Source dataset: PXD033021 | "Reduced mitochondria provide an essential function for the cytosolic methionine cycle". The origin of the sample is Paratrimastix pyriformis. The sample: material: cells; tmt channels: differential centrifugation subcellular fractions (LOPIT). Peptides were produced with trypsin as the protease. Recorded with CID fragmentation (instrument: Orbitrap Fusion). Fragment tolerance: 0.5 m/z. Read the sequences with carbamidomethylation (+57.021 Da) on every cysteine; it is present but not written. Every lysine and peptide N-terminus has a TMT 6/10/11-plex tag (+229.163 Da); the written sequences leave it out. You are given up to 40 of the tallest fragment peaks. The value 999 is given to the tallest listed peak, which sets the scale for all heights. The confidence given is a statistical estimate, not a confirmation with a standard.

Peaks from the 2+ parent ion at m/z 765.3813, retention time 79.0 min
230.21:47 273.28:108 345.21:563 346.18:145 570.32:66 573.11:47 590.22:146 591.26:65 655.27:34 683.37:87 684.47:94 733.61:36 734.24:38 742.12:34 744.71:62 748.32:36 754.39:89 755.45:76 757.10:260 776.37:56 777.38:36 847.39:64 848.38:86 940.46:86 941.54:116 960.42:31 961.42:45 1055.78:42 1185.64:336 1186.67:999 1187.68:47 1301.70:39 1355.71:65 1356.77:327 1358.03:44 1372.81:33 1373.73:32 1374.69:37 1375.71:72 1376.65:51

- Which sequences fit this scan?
  1. DPQLAGENWDR (99%)

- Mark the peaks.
  y2-NH3 = 273.28 | b1 = 345.21 | b3 = 570.32 | y4 = 590.22 | y4 iso1 = 591.26 | a4 = 655.27 | b4 = 683.37 | b5 = 754.39 | precursor-NH3 2+ = 757.10 | y6 = 776.37 | y6 iso1 = 777.38 | y7 = 847.39 | b7 = 940.46 | y8 = 960.42 | y10 = 1185.64 | b10 = 1355.71

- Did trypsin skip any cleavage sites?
  No missed cleavages.

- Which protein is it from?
  KRR1 small subunit processome component (PAPYR_3684, A0ABQ8UPA3), residues 230 to 240.

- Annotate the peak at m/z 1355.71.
  The m/z 1355.71 peak is b10, meaning the first 10 residues (DPQLAGENWD), charge 1+.